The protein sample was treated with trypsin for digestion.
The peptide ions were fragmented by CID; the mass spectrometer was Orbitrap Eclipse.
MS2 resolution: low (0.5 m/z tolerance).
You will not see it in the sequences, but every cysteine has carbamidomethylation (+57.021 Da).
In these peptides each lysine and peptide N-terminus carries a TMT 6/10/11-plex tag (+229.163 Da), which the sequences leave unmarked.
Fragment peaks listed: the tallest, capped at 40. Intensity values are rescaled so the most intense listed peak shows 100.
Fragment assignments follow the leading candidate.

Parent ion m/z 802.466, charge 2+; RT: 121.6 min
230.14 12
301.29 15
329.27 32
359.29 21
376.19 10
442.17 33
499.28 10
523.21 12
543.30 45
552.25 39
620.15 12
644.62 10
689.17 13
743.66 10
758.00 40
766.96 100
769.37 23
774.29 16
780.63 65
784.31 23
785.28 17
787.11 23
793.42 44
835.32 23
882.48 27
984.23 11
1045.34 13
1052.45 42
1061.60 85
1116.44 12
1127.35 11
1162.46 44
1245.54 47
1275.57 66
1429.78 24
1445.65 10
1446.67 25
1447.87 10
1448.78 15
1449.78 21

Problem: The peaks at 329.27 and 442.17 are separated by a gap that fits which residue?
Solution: The spacing of 112.90 matches leucine or isoleucine (L/I), whose residue mass is 113.08.

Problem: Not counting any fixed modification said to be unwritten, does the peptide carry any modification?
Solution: Modifications to report: none.

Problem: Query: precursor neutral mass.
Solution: 1602.917 Da, from (m/z − 1.00728) × 2.

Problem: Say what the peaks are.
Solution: 359.29 (y3); 835.32 (y7); 1061.60 (y9); 1162.46 (y10); 1275.57 (y11); 329.27 (b1); 442.17 (b2); 543.30 (b3); 769.37 (b5); 882.48 (b6); 1045.34 (b7); 1116.44 (b8); 1245.54 (b9); 758.00 (b11++); 301.29 (a1); 793.42 (prec-H2O++)

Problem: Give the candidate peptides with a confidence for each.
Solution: VLTPELYAELRA - 0.99